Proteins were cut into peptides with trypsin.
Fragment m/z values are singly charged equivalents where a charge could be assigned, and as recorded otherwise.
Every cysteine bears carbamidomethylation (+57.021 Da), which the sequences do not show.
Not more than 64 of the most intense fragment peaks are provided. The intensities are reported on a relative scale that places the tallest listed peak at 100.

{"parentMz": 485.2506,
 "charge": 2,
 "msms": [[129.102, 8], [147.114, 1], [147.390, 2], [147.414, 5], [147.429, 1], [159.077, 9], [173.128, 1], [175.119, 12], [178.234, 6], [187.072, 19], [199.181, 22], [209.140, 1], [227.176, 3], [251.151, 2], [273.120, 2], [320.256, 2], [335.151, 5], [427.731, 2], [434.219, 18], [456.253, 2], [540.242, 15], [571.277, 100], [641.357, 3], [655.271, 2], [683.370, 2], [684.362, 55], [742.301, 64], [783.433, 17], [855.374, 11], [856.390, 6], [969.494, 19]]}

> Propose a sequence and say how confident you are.
DAVLHVCR (prob. 99%)

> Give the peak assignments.
y1 175.119
y2 335.151
y3 434.219
y4 571.277
y5 684.362
y6 783.433
b2 187.072
a2 159.077
p 969.494
int(LH) 251.151

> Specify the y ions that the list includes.
y1, y2, y3, y4, y5 and y6.

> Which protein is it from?
COP9 signalosome complex subunit 8 (LOC118273151, A0A2H1WFL5, Spodoptera frugiperda), residues 134 to 141 (not unique: other genes encoding it, 1).

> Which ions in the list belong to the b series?
b2.